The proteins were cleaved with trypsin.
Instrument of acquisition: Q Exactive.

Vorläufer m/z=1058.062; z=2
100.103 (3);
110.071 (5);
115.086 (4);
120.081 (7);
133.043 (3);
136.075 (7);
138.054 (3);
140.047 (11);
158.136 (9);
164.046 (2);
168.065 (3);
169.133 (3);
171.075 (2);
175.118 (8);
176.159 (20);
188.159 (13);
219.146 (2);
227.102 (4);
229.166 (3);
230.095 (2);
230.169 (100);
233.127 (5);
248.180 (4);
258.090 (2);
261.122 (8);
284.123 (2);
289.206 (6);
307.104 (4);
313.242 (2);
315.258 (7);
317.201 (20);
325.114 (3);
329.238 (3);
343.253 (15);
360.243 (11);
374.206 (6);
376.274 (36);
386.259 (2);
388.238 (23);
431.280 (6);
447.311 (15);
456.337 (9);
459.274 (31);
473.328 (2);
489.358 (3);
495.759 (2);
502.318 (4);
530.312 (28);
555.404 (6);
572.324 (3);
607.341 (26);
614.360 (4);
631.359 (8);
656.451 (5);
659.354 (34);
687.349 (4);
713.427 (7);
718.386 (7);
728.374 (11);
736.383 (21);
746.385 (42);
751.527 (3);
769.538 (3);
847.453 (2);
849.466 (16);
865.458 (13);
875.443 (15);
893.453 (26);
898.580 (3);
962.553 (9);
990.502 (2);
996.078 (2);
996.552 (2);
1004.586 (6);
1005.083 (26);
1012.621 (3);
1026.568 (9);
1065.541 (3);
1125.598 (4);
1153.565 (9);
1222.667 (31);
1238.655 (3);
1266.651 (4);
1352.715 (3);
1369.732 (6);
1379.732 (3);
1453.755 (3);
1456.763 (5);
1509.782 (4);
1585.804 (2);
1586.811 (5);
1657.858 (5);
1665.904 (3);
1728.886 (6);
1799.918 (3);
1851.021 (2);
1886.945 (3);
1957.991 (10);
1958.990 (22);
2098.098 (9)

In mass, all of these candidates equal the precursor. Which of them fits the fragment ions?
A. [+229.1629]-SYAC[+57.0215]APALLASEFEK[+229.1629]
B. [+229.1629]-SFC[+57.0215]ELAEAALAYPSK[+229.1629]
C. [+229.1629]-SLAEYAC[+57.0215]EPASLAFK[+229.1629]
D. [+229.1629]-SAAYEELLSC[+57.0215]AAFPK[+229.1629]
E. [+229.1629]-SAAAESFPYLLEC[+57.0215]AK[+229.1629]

E, [+229.1629]-SAAAESFPYLLEC[+57.0215]AK[+229.1629]. Matched b and y ions stand at 2 for A, 2 for B, 2 for C, 5 for D and 21 for E.

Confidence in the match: 99%
Annotation:
y1 +K[+229.1629]: 376.274
y2 +A: 447.311
y3 +C[+57.0215]: 607.341
y4 +E: 736.383
y5 +L: 849.466
y6 +L: 962.553
y8 +PY: 1222.667
y9 +F: 1369.732
y10 +S: 1456.763
y11 +E: 1585.804
b1 +[+229.1629]-S: 317.201
b2 +A: 388.238
b3 +A: 459.274
b4 +A: 530.312
b5 +E: 659.354
b6 +S: 746.385
b7 +F: 893.453
b8 +P: 990.502
b9 +Y: 1153.565
b10 +L: 1266.651
b11 +L: 1379.732
y9-NH3: 1352.715
b6-H2O: 728.374
b7-H2O: 875.443
a1: 289.206
a2: 360.243
a3: 431.280
a4: 502.318
a5: 631.359
a6: 718.386
a7: 865.458
a10: 1238.655
int PY-CO: 233.127
int PY: 261.122
int PYL: 374.206
imm F: 120.081
imm C(cam): 133.043
imm Y: 136.075
tag ion: 230.169